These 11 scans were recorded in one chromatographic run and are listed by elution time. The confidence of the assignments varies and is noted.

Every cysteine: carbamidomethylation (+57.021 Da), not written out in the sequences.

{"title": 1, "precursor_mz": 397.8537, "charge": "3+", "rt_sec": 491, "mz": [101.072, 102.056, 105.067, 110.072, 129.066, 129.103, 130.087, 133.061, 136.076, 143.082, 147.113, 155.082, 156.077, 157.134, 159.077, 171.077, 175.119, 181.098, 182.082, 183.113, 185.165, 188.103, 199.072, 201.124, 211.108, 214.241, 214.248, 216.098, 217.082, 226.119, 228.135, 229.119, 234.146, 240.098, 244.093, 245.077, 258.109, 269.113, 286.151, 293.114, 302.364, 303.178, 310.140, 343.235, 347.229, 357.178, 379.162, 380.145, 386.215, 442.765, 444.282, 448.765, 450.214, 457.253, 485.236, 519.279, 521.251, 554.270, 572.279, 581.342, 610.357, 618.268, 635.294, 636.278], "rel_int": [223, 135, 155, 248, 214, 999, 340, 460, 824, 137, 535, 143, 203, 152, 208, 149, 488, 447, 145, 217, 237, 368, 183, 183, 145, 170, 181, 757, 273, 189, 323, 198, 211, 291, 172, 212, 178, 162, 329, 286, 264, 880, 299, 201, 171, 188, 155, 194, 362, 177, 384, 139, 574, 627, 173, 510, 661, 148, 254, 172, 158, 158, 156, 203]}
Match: INEQAN(deam)AM(ox)QR - tentative, 50% / INEQ(deam)ANAM(ox)QR - tentative, 45%
Positional isomers that this scan does not fully resolve.
Peaks accounted for, assuming the first:
303.18: y2
521.25: y4
457.25: y4-CH4SO
450.21: y3
175.12: y1
386.22: y3-CH4SO
286.15: y2-NH3
228.14: b2
572.28: y5-CH4SO
101.07: immonium Q
636.28: y5
357.18: b3
258.11: internal-AN(deam)A
485.24: b4
211.11: b2-NH3
102.06: immonium E

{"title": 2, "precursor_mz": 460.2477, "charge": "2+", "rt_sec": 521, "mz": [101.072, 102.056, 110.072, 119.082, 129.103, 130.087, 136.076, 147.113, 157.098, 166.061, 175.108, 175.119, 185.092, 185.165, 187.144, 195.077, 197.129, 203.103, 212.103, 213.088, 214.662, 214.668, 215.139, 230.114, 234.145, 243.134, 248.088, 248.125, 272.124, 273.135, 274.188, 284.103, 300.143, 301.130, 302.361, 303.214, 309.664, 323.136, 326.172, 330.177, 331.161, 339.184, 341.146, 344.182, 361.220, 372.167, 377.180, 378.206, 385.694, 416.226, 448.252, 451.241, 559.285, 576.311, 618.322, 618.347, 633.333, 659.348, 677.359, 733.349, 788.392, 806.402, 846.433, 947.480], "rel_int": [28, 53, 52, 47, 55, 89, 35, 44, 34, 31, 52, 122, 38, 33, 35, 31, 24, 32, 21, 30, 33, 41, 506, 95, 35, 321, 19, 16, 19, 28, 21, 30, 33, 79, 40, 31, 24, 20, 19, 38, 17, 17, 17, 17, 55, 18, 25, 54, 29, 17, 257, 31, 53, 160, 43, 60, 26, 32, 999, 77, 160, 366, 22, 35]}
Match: IETQSSVR - confident, 99%
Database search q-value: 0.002 | Species: Legionella pneumophila | Residues whose order the peaks leave open: none
Peaks accounted for:
677.36: y6
215.14: a2
806.40: y7
243.13: b2
448.25: y4
788.39: y7-H2O
576.31: y5
175.12: y1
230.11: internal-TQ
361.22: y3
102.06: immonium E
559.29: y5-NH3
330.18: y6-H2O++
659.35: y6-H2O
451.24: precursor-H2O++
101.07: immonium Q
212.10: internal-TQ-H2O
274.19: y2
326.17: b3-H2O
339.18: y6++
344.18: b3

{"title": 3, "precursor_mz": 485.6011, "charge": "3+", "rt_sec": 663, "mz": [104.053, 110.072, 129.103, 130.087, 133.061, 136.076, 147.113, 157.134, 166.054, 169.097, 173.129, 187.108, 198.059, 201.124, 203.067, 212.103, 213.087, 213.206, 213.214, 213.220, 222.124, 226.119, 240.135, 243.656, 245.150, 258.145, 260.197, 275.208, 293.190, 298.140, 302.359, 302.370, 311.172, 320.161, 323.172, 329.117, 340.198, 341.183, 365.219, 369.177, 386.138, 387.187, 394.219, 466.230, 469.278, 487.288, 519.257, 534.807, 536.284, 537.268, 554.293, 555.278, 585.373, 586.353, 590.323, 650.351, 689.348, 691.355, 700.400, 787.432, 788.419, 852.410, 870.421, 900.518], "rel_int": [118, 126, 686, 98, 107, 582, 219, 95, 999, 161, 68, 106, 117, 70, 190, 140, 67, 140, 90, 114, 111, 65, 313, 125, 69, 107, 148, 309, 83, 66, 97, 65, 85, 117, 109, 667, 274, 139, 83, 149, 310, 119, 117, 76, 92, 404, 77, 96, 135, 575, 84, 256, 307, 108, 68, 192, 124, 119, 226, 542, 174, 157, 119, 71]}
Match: EKQ(deam)PAISDVPNKK - confident, 99%
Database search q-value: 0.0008 | Residues whose order the peaks leave open: E1-K2, P4-A5, P10-N11
Peaks accounted for:
129.10: y1-H2O
537.27: b5-H2O
787.43: y7
240.14: b2-H2O
275.21: y2
585.37: y5
340.20: internal-PNK
555.28: b5
700.40: y6
147.11: y1
650.35: b6-H2O
852.41: b8-H2O
369.18: b3-H2O
243.66: y4++
387.19: b3
870.42: b8
394.22: y7++
258.15: b2
130.09: y1-NH3
534.81: y10++
469.28: y4-NH3
311.17: internal-VPN
293.19: y5++
466.23: b4-H2O
900.52: y8
590.32: y11-H2O++
298.14: internal-Q(deam)PA

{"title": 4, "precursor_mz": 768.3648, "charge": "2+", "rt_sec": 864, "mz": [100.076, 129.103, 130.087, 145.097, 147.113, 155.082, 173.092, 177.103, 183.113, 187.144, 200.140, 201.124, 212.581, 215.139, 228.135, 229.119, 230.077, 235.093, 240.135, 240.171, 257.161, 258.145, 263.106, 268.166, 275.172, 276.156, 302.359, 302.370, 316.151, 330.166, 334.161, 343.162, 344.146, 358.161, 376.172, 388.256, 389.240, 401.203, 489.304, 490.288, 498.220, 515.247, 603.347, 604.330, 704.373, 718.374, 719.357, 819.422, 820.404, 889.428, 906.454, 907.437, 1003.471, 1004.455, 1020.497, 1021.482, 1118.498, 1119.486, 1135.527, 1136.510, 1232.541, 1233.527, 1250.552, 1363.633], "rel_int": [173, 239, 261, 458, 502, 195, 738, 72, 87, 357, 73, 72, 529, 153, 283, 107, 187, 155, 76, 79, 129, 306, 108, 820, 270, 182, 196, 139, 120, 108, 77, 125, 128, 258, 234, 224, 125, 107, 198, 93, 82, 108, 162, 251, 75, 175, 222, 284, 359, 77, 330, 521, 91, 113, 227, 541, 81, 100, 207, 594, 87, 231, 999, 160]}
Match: ATLNDNSTDN(deam)TLQK - leaning, 75% / ATLNDNSTDNTLQ(deam)K - doubtful, 5%
Positional isomers that this scan does not fully resolve.
Peaks accounted for, assuming the first:
1250.55: y11
268.17: b3-H2O
173.09: b2
1136.51: y10
1021.48: y9
907.44: y8
147.11: y1
145.10: a2
820.40: y7
187.14: internal-TL-CO
258.15: y2-NH3
228.14: internal-LN
275.17: y2
130.09: y1-NH3
604.33: y5
129.10: y1-H2O
1233.53: y11-NH3
388.26: y3
719.36: y6
489.30: y4
155.08: b2-H2O
230.08: internal-ND
1363.63: y12
215.14: internal-TL
257.16: y2-H2O
343.16: internal-LND
1004.46: y9-NH3
330.17: internal-N(deam)TL
515.25: b5
1119.49: y10-NH3
1003.47: y9-H2O
1232.54: y11-H2O
498.22: b5-NH3
1118.50: y10-H2O
889.43: y8-H2O
200.14: internal-LN-CO

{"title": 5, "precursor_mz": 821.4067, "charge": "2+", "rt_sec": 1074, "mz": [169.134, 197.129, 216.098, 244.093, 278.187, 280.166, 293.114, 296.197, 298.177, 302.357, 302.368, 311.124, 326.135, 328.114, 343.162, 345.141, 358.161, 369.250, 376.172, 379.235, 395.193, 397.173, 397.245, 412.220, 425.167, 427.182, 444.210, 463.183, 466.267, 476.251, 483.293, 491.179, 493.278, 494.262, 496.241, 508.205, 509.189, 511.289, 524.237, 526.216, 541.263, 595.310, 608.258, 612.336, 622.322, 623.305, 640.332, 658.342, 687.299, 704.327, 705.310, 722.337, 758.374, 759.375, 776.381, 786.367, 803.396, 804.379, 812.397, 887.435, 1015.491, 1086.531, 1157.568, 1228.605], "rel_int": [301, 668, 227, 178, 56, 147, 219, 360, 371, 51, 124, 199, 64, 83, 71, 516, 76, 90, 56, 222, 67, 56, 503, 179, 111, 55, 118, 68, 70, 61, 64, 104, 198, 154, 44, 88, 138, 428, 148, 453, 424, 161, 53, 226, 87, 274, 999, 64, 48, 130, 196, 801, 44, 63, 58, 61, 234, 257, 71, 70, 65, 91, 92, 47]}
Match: QAE(me)AAAAQQAAQNAER - tentative, 40%
Peaks accounted for:
1157.57: y11
1086.53: y10
343.16: b3
812.40: precursor-H2O++
887.44: y8
1015.49: y9
326.14: b3-NH3
759.38: y7
397.17: b4-NH3
1228.61: y12

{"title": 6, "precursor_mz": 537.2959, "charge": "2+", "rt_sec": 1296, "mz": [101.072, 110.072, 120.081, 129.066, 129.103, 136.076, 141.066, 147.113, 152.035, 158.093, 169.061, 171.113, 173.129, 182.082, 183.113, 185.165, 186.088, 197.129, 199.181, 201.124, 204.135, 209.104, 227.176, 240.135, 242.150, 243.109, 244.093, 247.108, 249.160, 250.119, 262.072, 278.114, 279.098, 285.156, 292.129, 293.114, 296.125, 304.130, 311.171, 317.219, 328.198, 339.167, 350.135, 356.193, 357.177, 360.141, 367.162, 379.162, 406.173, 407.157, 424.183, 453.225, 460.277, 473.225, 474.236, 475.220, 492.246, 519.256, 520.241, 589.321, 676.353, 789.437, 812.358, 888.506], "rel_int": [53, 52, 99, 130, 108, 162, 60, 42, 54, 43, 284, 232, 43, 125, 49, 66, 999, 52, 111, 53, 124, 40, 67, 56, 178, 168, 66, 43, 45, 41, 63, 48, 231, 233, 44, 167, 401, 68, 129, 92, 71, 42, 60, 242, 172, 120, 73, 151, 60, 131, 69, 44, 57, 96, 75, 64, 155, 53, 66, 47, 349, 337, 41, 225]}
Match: GQVISEE(me)IGK - fairly confident, 85% / GQVISE(me)EIGK - doubtful, 5%
Positional isomers that this scan does not fully resolve.
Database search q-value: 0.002 | Residues whose order the peaks leave open: G1-Q2
Peaks accounted for, assuming the first:
186.09: b2
676.35: y6
789.44: y7
169.06: b2-NH3
285.16: b3
888.51: y8
204.14: y2
360.14: internal-SEE(me)
129.10: y1-H2O
473.23: internal-ISEE(me)
317.22: y3
460.28: y4
101.07: immonium Q
589.32: y5
158.09: a2
147.11: y1

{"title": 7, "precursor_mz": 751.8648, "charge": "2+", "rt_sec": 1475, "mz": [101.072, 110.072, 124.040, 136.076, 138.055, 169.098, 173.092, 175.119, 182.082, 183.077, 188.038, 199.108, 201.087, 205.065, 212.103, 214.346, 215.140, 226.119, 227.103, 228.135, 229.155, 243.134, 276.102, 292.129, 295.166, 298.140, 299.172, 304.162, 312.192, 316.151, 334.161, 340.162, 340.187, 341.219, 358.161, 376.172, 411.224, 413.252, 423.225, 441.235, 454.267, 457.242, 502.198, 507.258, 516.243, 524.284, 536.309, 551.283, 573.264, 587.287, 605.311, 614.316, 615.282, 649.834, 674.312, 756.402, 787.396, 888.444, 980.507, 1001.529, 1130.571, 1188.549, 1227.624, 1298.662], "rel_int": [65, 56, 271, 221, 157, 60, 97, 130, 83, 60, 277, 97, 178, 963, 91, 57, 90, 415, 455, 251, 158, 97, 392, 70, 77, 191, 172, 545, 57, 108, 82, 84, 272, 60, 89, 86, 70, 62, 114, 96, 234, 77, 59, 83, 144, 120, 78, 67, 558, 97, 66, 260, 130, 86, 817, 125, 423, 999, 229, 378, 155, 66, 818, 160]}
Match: GM(ox)APEITITGPDER - confident, 99%
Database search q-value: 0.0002 | Residues whose order the peaks leave open: G1-M2, P11-D12
Peaks accounted for:
888.44: y8
205.07: b2
1227.62: y11
674.31: y6
573.26: y5
304.16: y2
227.10: internal-PE
787.40: y7
276.10: b3
1001.53: y9
340.19: internal-PEI
614.32: y11++
298.14: internal-APE
1298.66: y12
1130.57: y10
516.24: y4
615.28: b6
175.12: y1
243.13: internal-EI
587.29: a6
199.11: internal-PE-CO
441.24: internal-PEIT
212.10: b3-CH4SO
215.14: internal-IT
649.83: y12++
411.22: internal-APEI
551.28: b6-CH4SO
605.31: y11-H2O++
169.10: internal-AP
502.20: b5

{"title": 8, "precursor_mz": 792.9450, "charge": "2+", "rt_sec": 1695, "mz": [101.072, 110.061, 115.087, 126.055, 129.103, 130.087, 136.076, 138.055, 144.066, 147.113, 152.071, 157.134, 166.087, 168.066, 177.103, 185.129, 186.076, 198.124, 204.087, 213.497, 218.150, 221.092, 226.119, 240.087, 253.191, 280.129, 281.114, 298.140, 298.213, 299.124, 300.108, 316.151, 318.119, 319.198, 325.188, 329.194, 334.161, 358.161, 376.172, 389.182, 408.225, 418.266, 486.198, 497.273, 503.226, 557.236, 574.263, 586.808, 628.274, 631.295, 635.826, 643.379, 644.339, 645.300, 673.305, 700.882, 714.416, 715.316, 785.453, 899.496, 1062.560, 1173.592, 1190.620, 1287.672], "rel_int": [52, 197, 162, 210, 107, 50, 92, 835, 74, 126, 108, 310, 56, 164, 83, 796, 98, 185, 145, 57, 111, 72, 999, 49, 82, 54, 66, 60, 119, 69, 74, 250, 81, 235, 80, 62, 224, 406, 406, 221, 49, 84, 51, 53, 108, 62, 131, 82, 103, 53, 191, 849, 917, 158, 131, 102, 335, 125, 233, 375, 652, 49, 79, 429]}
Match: ALLPQYNAAPQVTAK - confident, 99%
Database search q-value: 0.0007 | Species: Legionella pneumophila | Residues whose order the peaks leave open: A1-L2, P10-Q11
Peaks accounted for:
226.12: internal-PQ
644.34: y12++
643.38: y6
185.13: b2
1062.56: y10
1287.67: y12
899.50: y9
714.42: y7
157.13: a2
319.20: y3
785.45: y8
389.18: internal-PQY
635.83: y12-NH3++
198.12: internal-PQ-CO
645.30: internal-PQYNAA
574.26: internal-PQYNA
147.11: y1
298.21: b3
218.15: y2
503.23: internal-PQYN
129.10: y1-H2O
700.88: y13++
136.08: immonium Y
418.27: y4
586.81: y11-H2O++
325.19: internal-PQV
1190.62: y11
497.27: internal-PQVTA
101.07: immonium Q
130.09: y1-NH3
1173.59: y11-NH3

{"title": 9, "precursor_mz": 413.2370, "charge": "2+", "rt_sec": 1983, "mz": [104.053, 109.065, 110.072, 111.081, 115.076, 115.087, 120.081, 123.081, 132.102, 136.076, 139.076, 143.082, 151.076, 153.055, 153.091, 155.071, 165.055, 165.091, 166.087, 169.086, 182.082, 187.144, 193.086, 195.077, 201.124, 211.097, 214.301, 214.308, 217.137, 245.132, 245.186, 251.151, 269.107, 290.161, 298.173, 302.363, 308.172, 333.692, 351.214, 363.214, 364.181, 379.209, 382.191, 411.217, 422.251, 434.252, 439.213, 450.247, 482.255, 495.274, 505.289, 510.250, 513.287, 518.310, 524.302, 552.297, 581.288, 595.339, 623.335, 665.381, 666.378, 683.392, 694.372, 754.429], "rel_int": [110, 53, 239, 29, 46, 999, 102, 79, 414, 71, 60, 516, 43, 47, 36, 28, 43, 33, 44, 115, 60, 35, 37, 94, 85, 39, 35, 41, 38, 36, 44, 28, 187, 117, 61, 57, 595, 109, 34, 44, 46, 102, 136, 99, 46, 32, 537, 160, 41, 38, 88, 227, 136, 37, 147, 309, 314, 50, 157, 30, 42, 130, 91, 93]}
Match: AAGIHMIL - confident, 99%
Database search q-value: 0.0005 | Residues whose order the peaks leave open: G3-I4
Peaks accounted for:
115.09: a2
308.17: internal-GIH
439.21: internal-GIHM
143.08: b2
132.10: y1
581.29: b6
110.07: immonium H
269.11: internal-HM
450.25: b5
382.19: internal-IHM
513.29: y4
683.39: y6
104.05: immonium M
379.21: internal-AGIH
754.43: y7
694.37: b7
422.25: a5
245.19: y2
666.38: a7
217.14: internal-MI-CO
495.27: y4-H2O
245.13: internal-MI
251.15: internal-IH

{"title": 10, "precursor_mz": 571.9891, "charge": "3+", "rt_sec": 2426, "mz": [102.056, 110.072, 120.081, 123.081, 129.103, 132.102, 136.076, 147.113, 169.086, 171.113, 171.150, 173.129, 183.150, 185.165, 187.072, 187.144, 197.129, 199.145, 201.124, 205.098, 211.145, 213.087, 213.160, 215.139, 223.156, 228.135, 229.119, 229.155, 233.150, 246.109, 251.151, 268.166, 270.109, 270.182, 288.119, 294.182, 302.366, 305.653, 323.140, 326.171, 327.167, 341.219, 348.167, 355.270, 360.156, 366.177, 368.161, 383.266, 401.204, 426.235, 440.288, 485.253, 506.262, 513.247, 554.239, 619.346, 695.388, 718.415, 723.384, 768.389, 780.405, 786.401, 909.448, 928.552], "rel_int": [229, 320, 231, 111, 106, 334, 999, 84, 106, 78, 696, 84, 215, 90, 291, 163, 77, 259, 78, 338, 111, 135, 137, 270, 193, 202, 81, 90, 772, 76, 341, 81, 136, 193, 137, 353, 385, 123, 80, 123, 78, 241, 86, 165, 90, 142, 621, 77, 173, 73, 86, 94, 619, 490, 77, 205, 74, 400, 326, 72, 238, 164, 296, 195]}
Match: VVSGTVENPIVLPDFK - fairly confident, 90%
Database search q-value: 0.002 | Residues whose order the peaks leave open: S3-N8, P9-I10, P13-D14
Peaks accounted for:
171.15: a2
506.26: y4
718.42: y6
294.18: y2
199.15: b2
120.08: immonium F
102.06: immonium E
619.35: y5
928.55: y8
786.40: b8
326.17: internal-LPD
129.10: y1-H2O
360.16: internal-PDF
147.11: y1
268.17: b3-H2O
246.11: internal-SGT
426.24: b5-H2O
768.39: b8-H2O

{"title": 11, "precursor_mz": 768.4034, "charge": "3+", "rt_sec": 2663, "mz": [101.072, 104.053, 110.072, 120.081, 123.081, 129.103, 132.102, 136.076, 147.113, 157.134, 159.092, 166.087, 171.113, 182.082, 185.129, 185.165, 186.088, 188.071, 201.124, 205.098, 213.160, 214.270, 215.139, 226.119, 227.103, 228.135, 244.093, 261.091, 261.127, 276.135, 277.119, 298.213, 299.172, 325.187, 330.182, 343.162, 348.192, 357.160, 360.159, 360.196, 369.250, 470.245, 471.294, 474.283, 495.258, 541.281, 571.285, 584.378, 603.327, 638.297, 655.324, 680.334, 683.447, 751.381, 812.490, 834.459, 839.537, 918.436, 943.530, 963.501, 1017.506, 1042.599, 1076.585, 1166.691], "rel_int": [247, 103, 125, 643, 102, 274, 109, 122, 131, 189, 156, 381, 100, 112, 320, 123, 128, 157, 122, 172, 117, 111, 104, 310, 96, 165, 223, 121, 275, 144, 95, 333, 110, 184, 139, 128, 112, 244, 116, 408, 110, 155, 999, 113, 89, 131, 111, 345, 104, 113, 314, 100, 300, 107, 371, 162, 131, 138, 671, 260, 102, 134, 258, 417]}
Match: ADKQQSM(ox)LVDQVMEVLPGAVK at M+1 - confident, 99%
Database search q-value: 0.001 | Species: Legionella pneumophila | Residues whose order the peaks leave open: A1-Q5, S6-L8, D10-Q11, P17-V20
Peaks accounted for:
471.29: y5
943.53: y9
360.20: internal-M(ox)LV
812.49: y8
584.38: y6
226.12: internal-PGA
683.45: y7
129.10: y1-H2O
101.07: immonium Q
325.19: internal-PGAV
228.14: internal-GAV
918.44: b8
1042.60: y10
147.11: y1
343.16: internal-VDQ
360.16: internal-VME
571.29: b5
104.05: immonium M
1017.51: b9
680.33: b12++

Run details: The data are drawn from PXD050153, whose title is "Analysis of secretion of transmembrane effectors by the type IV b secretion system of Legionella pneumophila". Derived from Legionella pneumophila. Proteins were subjected to digestion with trypsin. Peptides were fragmented with HCD and the spectra were recorded on Q Exactive.